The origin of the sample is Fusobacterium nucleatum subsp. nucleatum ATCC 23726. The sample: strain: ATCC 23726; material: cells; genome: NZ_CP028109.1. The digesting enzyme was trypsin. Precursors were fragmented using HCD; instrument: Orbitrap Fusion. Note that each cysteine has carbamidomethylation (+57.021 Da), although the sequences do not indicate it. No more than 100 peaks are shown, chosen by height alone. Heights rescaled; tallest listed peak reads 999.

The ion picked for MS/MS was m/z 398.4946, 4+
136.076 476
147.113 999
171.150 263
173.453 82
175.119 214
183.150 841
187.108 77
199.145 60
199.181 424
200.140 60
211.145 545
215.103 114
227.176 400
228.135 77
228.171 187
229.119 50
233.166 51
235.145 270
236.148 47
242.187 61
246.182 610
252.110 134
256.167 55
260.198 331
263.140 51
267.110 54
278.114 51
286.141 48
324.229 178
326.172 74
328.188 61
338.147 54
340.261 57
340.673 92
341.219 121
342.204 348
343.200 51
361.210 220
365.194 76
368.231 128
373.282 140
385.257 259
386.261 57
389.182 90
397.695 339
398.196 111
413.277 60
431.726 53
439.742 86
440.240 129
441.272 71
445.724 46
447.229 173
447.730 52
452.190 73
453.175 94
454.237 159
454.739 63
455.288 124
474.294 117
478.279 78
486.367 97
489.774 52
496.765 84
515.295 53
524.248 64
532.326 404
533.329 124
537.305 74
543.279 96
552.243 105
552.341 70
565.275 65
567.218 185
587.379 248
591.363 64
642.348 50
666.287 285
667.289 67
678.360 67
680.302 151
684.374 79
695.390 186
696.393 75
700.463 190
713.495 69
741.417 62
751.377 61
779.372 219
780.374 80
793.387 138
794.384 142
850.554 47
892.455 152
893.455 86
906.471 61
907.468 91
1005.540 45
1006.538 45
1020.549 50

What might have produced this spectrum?
VVKVDAEHNLLLIK, probability 99%

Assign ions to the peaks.
147.113 y1, 171.150 a2, 199.145 b2, 242.187 y2-H2O, 260.198 y2, 373.282 y3, 439.742 b8 2+, 486.367 y4, 496.765 b9 2+, 713.495 y6, 741.417 b7, 850.554 y7